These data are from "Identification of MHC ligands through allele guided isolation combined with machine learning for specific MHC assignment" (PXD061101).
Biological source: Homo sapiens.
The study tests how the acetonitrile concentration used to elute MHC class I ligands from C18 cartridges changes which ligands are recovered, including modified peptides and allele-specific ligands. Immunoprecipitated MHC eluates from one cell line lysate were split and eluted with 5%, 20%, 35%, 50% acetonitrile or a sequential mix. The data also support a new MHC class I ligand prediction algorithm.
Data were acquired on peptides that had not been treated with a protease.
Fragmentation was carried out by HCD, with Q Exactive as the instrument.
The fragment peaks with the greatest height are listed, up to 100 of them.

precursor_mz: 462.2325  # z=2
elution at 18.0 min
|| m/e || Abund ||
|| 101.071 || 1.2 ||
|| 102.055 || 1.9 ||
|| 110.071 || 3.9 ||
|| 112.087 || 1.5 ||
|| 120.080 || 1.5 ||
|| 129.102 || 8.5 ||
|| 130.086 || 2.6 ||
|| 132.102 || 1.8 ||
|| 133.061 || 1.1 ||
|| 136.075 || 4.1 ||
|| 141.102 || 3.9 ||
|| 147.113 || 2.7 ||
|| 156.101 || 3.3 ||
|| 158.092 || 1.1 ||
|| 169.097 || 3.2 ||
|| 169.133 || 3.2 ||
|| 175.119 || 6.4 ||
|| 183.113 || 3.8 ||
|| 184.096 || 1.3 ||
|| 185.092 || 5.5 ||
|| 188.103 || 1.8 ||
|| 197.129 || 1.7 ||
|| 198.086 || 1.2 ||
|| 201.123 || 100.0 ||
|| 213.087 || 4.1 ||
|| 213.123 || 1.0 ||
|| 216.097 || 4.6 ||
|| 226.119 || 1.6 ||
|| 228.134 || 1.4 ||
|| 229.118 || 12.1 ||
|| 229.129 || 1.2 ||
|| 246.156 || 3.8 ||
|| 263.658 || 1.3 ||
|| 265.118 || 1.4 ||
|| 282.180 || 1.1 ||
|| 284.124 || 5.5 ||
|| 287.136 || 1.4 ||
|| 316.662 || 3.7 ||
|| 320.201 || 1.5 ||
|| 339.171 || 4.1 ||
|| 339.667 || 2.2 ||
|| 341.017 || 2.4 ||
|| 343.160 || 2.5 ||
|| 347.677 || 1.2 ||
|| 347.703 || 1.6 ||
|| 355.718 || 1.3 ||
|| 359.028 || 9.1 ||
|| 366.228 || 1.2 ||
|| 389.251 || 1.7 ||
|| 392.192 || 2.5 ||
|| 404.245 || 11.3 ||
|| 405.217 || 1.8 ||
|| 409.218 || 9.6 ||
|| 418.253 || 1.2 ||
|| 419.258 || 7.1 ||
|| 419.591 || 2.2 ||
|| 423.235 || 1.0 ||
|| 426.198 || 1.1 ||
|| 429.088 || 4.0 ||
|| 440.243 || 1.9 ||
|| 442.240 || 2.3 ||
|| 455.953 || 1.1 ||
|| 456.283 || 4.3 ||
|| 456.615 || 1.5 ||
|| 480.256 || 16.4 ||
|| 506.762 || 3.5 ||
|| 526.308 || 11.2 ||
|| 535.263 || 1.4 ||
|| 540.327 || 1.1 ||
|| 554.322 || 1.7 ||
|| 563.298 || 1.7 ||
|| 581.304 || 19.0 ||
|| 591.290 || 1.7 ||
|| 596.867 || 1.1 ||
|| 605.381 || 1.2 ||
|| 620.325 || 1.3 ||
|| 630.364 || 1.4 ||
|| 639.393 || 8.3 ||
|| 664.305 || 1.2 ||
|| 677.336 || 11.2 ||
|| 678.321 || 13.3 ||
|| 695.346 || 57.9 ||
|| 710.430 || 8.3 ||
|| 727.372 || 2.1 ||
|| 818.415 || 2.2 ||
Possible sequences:
#1 DINTAYAR (near certain, 99%)
Chemical formula: C39H62N12O14 | Calculated mass: 922.4508 Da | Mass error: -0.4 ppm | Intensity explained: 58% | Cleavages seen: 6 of 7 | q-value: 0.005 | Protein match: MICOS complex subunit MIC60 (IMMT, Q16891) | Protein positions: 538-545 | Taxon: Homo sapiens | Residues the ladder does not order: D1-I2
Assignments:
112.087  Imm-R-NH3
136.075  Imm-Y
158.092  y1-NH3
175.119  y1
188.103  int. NT-CO
198.086  int. NT-H2O
201.123  a2
216.097  int. NT
228.134  int. IN
229.118  b2
229.129  y2-NH3
246.156  y2
287.136  int. NTA
339.171  y6-H2O 2+
339.667  y6-NH3 2+
343.160  b3
392.192  y3-NH3
409.218  y3
426.198  b4-H2O
480.256  y4
563.298  y5-H2O
581.304  y5
677.336  y6-H2O
695.346  y6